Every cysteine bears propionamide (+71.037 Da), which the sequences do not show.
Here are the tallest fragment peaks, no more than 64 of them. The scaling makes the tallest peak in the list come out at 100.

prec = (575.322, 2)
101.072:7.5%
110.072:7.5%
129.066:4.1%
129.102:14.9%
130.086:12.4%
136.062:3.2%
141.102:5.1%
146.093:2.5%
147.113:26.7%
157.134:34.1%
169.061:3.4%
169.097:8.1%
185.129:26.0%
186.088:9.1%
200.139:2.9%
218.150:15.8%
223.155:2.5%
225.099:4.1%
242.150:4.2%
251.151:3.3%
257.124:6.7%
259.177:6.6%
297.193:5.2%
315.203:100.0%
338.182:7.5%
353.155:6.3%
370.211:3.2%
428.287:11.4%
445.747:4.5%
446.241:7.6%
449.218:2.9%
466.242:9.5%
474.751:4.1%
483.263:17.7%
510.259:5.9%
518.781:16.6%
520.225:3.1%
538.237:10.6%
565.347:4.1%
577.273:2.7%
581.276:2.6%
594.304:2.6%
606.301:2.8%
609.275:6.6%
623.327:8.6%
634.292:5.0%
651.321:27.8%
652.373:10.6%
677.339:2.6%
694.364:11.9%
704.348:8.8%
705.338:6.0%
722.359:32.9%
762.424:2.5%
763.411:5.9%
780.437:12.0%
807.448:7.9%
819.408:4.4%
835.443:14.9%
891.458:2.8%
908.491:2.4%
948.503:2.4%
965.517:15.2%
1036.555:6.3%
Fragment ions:
- y(1) +K, 147.11
- y(2) +A, 218.15
- y(3) +P, 315.20
- y(4) +I, 428.29
- y(5) +H, 565.35
- y(6) +S, 652.37
- y(7) +Q, 780.44
- y(8) +Q, 908.49
- y(9) +G, 965.52
- y(9)++, 483.26
- y(10) +A, 1036.56
- y(10)++, 518.78
- b(2) +LA, 185.13
- b(3) +G, 242.15
- b(4) +Q, 370.21
- b(7) +QSH, 722.36
- b(8) +I, 835.44
- y(1)-H2O, 129.10
- y(1)-NH3, 130.09
- y(2)-H2O, 200.14
- y(3)-H2O, 297.19
- y(7)-H2O, 762.42
- y(7)-NH3, 763.41
- y(8)-H2O++, 445.75
- y(8)-NH3++, 446.24
- y(9)-NH3++, 474.75
- b(7)-H2O, 704.35
- b(7)-NH3, 705.34
- a(2), 157.13
- a(7), 694.36
- a(8), 807.45
- internal-AG, 129.07
- internal-PA-CO, 141.10
- internal-PA, 169.10
- internal-GQ, 186.09
- internal-HI-CO, 223.16
- internal-SH, 225.10
- internal-HI, 251.15
- internal-QQ, 257.12
- internal-SHI, 338.18
- internal-QSH, 353.16
- internal-QSHI, 466.24
- immonium Q, 101.07
- immonium H, 110.07
Shortlist:
1. LAGQQSHIPAK	confident, 99%
Modifications: none
Theoretical neutral mass: 1148.6302 Da
Share of listed intensity explained: 83%
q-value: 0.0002
Precursor neutral mass: 1148.629 Da
Residues whose order the peaks leave open: none

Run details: Proteins were cut into peptides with trypsin. Tandem mass spectra were obtained on Q Exactive.